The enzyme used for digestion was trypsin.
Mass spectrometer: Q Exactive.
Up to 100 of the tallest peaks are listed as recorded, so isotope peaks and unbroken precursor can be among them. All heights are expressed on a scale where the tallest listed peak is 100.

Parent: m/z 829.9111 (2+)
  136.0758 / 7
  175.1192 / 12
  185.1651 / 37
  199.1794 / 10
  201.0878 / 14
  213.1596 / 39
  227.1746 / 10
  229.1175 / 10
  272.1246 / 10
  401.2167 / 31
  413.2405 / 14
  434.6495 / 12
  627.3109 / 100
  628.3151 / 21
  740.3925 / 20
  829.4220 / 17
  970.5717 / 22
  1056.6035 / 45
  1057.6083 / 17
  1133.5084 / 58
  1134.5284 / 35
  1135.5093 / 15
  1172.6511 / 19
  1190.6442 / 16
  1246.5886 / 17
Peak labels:
mz,ion
136.08,imm(Y)
175.12,y1+
185.17,a2+
201.09,EA internal
213.16,b2+
229.12,VE internal
401.22,y3+
413.24,b4+
627.31,y5+
628.32,y5+ M+1
740.39,y6+
1133.51,y9+
1246.59,y10+
Best candidate: LVEALDDYIPEPER, probability 90%
Chemical formula: C74H115N17O26
Calculated monoisotopic mass: 1657.8199 Da
Mass error: -7.4 ppm
Intensity explained: 63%
Cleavages seen: 7 of 13
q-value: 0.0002
Precursor neutral mass: 1657.808 Da
Residues the ladder does not order: L1-V2, E3-A4, D6-Y8, P10-E11, P12-E13